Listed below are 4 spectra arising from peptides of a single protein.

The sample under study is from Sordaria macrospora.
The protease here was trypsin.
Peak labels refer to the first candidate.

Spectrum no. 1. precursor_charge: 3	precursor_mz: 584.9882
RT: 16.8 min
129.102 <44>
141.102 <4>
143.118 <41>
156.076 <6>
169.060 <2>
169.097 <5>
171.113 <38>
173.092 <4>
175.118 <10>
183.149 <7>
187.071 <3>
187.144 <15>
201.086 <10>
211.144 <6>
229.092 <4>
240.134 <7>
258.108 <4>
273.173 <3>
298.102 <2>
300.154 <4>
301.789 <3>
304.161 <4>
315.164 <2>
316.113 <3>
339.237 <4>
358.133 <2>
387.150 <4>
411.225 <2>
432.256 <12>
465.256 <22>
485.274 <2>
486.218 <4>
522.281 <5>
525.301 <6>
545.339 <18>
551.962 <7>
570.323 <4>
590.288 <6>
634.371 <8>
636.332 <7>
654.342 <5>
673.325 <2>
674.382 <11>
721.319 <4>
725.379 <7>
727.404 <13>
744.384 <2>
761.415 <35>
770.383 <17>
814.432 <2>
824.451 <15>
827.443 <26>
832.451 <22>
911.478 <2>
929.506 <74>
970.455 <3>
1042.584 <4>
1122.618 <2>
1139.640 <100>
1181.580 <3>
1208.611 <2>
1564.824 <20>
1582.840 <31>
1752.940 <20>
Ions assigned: {"y(1)": 175.118, "y(2)": 304.161, "y(3)": 432.256, "y(4)": 545.339, "y(4)++": 273.173, "y(5)": 674.382, "y(6)": 761.415, "y(7)": 832.451, "y(8)": 929.506, "y(8)++": 465.256, "y(9)": 1042.584, "y(10)": 1139.640, "y(10)++": 570.323, "y(11)++": 634.371, "y(13)++": 727.404, "y(13)+++": 485.274, "y(14)": 1582.840, "y(15)++": 827.443, "y(15)+++": 551.962, "b(2)": 171.113, "b(3)": 300.154, "b(5)": 486.218, "b(8)": 824.451, "b(12)": 1208.611, "y(6)-NH3": 744.384, "y(10)-NH3": 1122.618, "y(14)-H2O": 1564.824, "a(2)": 143.118, "prec": 1752.940, "int PA-CO": 141.102, "int EG-H2O": 169.060, "int PA": 169.097, "int AE-CO": 173.092, "int PL-CO": 183.149, "int EG": 187.071, "int AE": 201.086, "int PL": 211.144, "int AEG": 258.108, "int EGE-H2O": 298.102, "int GEK": 315.164, "int EGE": 316.113, "int KPL": 339.237, "int AEGE": 387.150}
Best hit: VAEGEKPLPASELKER (prob. 0.99)

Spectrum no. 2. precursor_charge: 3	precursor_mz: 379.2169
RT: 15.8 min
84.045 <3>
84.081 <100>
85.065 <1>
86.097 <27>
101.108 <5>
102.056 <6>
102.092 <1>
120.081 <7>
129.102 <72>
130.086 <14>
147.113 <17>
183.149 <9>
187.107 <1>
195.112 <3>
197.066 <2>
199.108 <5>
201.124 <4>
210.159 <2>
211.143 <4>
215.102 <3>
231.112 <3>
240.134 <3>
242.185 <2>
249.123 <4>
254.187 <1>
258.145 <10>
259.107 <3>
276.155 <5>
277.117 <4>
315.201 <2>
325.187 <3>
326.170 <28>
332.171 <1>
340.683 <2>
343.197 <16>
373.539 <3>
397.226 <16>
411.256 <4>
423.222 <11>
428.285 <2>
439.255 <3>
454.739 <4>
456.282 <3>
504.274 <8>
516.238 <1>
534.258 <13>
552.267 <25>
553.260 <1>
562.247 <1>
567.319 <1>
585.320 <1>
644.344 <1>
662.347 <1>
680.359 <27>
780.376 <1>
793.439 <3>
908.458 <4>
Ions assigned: {"y(1)": 147.113, "y(2)": 276.155, "y(3)": 423.222, "y(4)": 552.267, "y(5)": 680.359, "y(5)++": 340.683, "y(6)": 793.439, "y(6)++": 397.226, "y(7)++": 454.739, "y(8)++": 504.274, "b(3)": 343.197, "b(4)": 456.282, "y(1)-H2O": 129.102, "y(1)-NH3": 130.086, "y(2)-H2O": 258.145, "y(4)-H2O": 534.258, "y(5)-H2O": 662.347, "y(5)-NH3++": 332.171, "b(2)-H2O": 210.159, "b(2)-NH3": 211.143, "b(3)-H2O": 325.187, "b(3)-NH3": 326.170, "b(4)-NH3": 439.255, "a(1)": 101.108, "a(3)": 315.201, "a(4)": 428.285, "prec-NH3+++": 373.539, "int VD-CO": 187.107, "int VD": 215.102, "int IK": 242.185, "int EF-CO": 249.123, "int EF-H2O": 259.107, "int EF": 277.117, "Imm-E-H2O": 84.045, "Imm-K-NH3": 84.081, "Imm-L/I": 86.097, "Imm-E": 102.056, "Imm-F": 120.081}
Best hit: KVDIKEFEK (prob. 0.99)

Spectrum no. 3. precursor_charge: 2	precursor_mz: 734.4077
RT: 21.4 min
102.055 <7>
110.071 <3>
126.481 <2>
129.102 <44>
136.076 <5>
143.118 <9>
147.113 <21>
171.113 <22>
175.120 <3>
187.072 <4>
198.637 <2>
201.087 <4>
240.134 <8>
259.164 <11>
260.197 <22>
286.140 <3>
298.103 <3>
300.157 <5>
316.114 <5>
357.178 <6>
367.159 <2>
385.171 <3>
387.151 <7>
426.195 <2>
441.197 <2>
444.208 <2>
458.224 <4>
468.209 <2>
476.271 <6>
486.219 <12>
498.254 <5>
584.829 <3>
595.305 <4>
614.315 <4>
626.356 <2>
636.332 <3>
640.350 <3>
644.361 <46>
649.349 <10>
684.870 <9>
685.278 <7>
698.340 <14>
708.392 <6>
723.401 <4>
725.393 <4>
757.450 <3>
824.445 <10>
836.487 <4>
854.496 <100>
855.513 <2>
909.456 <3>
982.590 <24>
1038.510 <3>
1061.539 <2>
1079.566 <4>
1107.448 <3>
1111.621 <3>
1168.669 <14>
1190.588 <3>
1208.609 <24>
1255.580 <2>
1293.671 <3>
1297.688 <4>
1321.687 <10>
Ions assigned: {"y(1)": 147.113, "y(2)": 260.197, "y(4)": 476.271, "y(6)": 644.361, "y(7)": 757.450, "y(8)": 854.496, "y(9)": 982.590, "y(10)": 1111.621, "y(11)": 1168.669, "y(11)++": 584.829, "y(12)": 1297.688, "y(12)++": 649.349, "y(13)++": 684.870, "b(2)": 171.113, "b(3)": 300.157, "b(4)": 357.178, "b(5)": 486.219, "b(6)": 614.315, "b(8)": 824.445, "b(11)": 1079.566, "b(12)": 1208.609, "b(13)": 1321.687, "y(1)-H2O": 129.102, "y(6)-H2O": 626.356, "y(8)-H2O": 836.487, "y(12)-H2O++": 640.350, "b(5)-H2O": 468.209, "b(12)-H2O": 1190.588, "a(2)": 143.118, "a(5)": 458.224, "prec-H2O++": 725.393, "int EG": 187.072, "int AE": 201.087, "int EGE-H2O": 298.103, "int EGE": 316.114, "int PASE": 385.171, "int AEGE": 387.151, "int EGEK": 444.208, "int PASEL": 498.254, "int PLPASE": 595.305, "Imm-E": 102.055}
Best hit: VAEGEKPLPASELK (prob. 0.99)

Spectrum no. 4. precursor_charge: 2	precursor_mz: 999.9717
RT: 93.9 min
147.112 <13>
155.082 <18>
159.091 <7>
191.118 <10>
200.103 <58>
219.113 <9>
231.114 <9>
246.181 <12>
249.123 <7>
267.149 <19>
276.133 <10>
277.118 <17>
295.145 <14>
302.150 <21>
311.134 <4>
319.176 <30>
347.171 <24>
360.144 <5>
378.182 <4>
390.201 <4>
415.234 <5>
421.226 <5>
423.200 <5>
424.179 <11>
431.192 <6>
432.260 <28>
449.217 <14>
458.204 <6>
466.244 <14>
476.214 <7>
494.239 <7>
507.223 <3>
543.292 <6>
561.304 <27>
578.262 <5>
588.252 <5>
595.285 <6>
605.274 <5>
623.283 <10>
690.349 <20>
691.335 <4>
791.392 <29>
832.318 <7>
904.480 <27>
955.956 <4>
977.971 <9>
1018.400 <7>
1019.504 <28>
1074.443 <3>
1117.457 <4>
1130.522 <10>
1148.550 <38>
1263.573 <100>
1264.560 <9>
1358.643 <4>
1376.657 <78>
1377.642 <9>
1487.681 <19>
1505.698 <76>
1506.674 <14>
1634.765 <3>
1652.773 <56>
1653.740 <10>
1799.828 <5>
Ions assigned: {"y(1)": 147.112, "y(2)": 246.181, "y(3)": 432.260, "y(4)": 561.304, "y(5)": 690.349, "y(6)": 791.392, "y(7)": 904.480, "y(8)": 1019.504, "y(9)": 1148.550, "y(10)": 1263.573, "y(11)": 1376.657, "y(12)": 1505.698, "y(13)": 1652.773, "y(14)": 1799.828, "b(3)": 200.103, "b(4)": 347.171, "b(5)": 494.239, "b(6)": 623.283, "y(3)-NH3": 415.234, "y(4)-H2O": 543.292, "y(11)-H2O": 1358.643, "y(12)-H2O": 1487.681, "y(13)-H2O": 1634.765, "b(6)-H2O": 605.274, "a(4)": 319.176, "a(5)": 466.244, "a(6)": 595.285, "int AF-CO": 191.118, "int AF": 219.113, "int FE-CO": 249.123, "int FF-CO": 267.149, "int FE": 277.118, "int FF": 295.145, "int FEL": 390.201, "Imm-W": 159.091}
Best hit: GAAFFELDEDLTEEWVK (prob. 0.99)

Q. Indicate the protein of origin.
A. DNA topoisomerase I (SMACR_04614, A0A8S8ZYZ8).

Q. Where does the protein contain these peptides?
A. KVDIKEFEK (361-369), GAAFFELDEDLTEEWVK (743-759), VAEGEKPLPASELK (785-798), VAEGEKPLPASELKER (785-800).

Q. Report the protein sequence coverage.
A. In residues: 42 of 912, or 5%.